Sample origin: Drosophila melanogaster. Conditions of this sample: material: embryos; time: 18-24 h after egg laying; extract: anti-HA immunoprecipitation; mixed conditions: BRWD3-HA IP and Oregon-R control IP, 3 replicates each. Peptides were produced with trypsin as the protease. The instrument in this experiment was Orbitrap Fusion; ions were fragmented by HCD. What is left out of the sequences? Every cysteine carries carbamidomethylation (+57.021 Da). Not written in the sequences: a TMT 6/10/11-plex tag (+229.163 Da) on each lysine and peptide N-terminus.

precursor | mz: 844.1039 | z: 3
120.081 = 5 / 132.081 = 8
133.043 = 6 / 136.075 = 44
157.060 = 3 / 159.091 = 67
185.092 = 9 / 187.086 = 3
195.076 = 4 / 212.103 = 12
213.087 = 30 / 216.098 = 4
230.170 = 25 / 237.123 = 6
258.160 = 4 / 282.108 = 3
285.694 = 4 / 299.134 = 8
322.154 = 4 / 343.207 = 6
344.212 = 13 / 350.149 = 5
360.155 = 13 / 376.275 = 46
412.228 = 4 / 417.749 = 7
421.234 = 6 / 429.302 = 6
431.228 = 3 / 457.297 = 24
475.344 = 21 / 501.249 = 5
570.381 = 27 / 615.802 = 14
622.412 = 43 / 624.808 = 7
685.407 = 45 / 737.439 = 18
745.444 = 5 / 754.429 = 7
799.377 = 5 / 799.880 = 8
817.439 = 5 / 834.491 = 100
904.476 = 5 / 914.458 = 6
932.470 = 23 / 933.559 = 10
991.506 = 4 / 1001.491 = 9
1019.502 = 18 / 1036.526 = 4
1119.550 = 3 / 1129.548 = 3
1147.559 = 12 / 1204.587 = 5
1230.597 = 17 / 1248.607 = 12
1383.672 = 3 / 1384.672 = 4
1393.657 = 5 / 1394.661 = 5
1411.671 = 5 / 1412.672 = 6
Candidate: NLLDCSSQTYWVPDFVK, near certain, 99%
Mods: only the fixed ones
Intensity explained: 83%
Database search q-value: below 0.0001
Protein match: Isoleucine--tRNA ligase, cytoplasmic (IleRS, Q8MSW0)
Precursor neutral mass: 2529.290 Da
Order taken from the database: C5-S6
Fragment ions: [(376.275, "y1 +K"), (475.344, "y2 +V"), (622.412, "y3 +F"), (737.439, "y4 +D"), (834.491, "y5 +P"), (417.749, "y5 2+"), (933.559, "y6 +V"), (344.212, "b1 +N"), (457.297, "b2 +L"), (570.381, "b3 +L"), (685.407, "b4 +D"), (932.470, "b6 +CS"), (1019.502, "b7 +S"), (1147.559, "b8 +Q"), (1248.607, "b9 +T"), (1411.671, "b10 +Y"), (914.458, "b6-H2O"), (1001.491, "b7-H2O"), (1129.548, "b8-H2O"), (1230.597, "b9-H2O"), (1393.657, "b10-H2O"), (429.302, "a2"), (904.476, "a6"), (991.506, "a7"), (1383.672, "a10"), (185.092, "PD-CO internal"), (213.087, "PD internal"), (216.098, "SQ internal"), (322.154, "YW-CO internal"), (350.149, "YW internal"), (360.155, "PDF internal"), (120.081, "F immonium"), (133.043, "C(cam) immonium"), (136.075, "Y immonium"), (159.091, "W immonium"), (230.170, "whole tag"), (1384.672, "a10 isotope"), (1394.661, "b10-H2O isotope"), (1412.672, "b10 isotope")]